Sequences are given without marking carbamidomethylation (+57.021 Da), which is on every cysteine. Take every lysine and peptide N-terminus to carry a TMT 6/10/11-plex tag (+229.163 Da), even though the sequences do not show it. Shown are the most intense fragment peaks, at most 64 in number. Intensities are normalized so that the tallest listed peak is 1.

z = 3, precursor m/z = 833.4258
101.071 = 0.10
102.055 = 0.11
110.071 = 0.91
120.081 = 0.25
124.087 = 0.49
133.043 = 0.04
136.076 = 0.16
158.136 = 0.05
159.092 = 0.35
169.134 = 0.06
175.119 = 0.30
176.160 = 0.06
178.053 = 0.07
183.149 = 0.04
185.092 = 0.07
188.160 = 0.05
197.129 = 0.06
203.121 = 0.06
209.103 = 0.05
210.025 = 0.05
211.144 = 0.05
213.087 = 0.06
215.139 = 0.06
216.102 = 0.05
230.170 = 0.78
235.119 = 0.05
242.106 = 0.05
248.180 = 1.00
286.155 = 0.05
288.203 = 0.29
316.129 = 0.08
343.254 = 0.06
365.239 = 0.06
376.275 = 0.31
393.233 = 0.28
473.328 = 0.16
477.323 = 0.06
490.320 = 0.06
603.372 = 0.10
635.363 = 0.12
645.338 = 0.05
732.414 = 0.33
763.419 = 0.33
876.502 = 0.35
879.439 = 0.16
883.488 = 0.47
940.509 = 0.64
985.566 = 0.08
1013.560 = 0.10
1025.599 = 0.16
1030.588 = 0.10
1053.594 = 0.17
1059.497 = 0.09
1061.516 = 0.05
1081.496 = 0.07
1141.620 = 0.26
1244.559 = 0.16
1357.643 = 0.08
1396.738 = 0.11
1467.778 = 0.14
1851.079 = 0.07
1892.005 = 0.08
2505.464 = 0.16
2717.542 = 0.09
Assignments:
H immonium: 110.071
cleaved tag: 230.170
b5: 876.502
b4: 763.419
y1: 175.119
y2: 288.203
b1: 393.233
b7: 1141.620
F immonium: 120.081
Y immonium: 136.076
y7: 879.439
y10: 1244.559
b3: 635.363
E immonium: 102.055
Q immonium: 101.071
b6: 1013.560
a6: 985.566
y11: 1357.643
y9: 1081.496
a1: 365.239
y5: 645.338
Proposed sequence: YLEQLHQLYSDSFPMELR
Confidence in the match: 99%
Mods: only the fixed ones | Explained intensity: 44% | Source protein: Signal transducer and activator of transcription 3 (STAT3, P40763) | Protein positions: 14-31 | Taxon: Homo sapiens

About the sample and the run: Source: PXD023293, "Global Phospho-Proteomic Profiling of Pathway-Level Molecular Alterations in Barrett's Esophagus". Sampled organism(s): Homo sapiens. Experimental condition: material: esophageal biopsy; multiplexed: Barrett's esophagus, paired adjacent normal and non-Barrett's control biopsies. Proteins were subjected to digestion with trypsin. Measurements were performed with Q Exactive HF-X as the instrument. Where isotope peaks gave a fragment's charge, it was converted to its singly charged m/z.